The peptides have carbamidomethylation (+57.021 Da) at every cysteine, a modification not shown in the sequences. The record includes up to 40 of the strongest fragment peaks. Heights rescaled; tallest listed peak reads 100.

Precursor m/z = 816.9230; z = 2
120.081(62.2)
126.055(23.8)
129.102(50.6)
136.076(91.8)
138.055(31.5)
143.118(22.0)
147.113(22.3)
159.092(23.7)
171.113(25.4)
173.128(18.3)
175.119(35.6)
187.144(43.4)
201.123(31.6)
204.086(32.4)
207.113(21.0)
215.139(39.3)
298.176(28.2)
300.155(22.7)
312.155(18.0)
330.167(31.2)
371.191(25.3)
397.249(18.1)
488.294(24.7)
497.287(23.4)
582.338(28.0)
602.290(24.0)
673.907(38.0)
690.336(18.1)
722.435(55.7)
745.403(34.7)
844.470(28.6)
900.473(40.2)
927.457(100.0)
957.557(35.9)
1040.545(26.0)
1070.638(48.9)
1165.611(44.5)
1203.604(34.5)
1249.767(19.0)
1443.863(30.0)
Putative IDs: {"DNM[Oxidation]SVILVTFPGAPR": 0.90}
Calculated mass: 1631.8341 Da | Precursor mass error: -1.6 ppm | Intensity explained: 20% | Backbone bonds with an ion: 6 of 14 | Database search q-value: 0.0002 | Order taken from the database: D1-V5, T9-F10, P11-P14
Peak identities: 175.119 is y1 | 497.287 is y5 | 745.403 is y7 | 844.470 is y8 | 957.557 is y9 | 1070.638 is y10 | 120.081 is immonium F
Likely interfering peptide: ITDVYIPLDYYTR, charge 2, m/z 816.42; its peaks: 215.139 is b2 | 330.167 is b3 | 927.457 is y7 | 1040.545 is y8 | 1203.604 is y9

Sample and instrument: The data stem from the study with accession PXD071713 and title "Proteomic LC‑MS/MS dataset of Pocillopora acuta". Organism(s): Pocillopora acuta. Recorded for this sample: material: whole larvae (pool of 10); time: stage 4 settler. Proteolytic enzyme: trypsin. The peptide ions were fragmented by HCD; the mass spectrometer was Q Exactive HF.